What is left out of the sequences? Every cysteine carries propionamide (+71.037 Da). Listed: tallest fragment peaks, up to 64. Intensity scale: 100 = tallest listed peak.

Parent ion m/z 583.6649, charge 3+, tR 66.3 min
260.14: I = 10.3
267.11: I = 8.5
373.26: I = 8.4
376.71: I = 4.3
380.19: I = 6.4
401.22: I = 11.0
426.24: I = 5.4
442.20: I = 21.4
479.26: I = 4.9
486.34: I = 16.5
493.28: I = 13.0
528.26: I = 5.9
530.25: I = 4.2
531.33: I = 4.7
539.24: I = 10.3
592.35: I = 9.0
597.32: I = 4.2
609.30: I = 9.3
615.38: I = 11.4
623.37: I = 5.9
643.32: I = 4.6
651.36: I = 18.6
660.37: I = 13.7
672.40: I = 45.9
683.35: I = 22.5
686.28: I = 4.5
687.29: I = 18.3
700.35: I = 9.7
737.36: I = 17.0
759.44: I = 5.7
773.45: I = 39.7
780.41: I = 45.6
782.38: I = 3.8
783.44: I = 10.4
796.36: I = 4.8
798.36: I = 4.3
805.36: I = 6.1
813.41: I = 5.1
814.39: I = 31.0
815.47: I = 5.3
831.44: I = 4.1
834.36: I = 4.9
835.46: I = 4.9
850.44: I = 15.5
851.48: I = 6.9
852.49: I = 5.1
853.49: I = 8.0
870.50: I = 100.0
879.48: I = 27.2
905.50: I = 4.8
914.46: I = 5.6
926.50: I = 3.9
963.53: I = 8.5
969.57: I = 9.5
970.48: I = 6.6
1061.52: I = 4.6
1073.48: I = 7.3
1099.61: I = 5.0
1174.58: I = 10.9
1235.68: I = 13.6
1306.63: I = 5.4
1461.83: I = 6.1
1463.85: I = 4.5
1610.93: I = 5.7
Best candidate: CLLLHEVPTGEIVVR
Certainty: 99%
Modifications: only the fixed ones
Elemental formula: C78H133N21O22S
Monoisotopic mass: 1747.9655 Da
Share of listed intensity explained: 54%
Bond coverage: 10 of 14
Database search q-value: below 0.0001
Protein's organism: Homo sapiens
Order taken from the database: C1-L3, V13-R15
Fragment matches: a2 260.14; internal HE 267.11; y3 373.26; internal LHE 380.19; b3 401.22; internal LHEV 479.26; y4 486.34; internal LLHE 493.28; internal PTGEIV 597.32; y5 615.38; a5 623.37; b5 651.36; y6 672.40; y7 773.45; b6 780.41; a7 851.48; y8-H2O 852.49; y8 870.50; b7 879.48; y9 969.57; y11 1235.68

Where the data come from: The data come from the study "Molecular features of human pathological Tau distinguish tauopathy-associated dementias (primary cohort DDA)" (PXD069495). Sample species: Homo sapiens. Digestion enzyme: trypsin. Acquisition instrument: timsTOF Pro.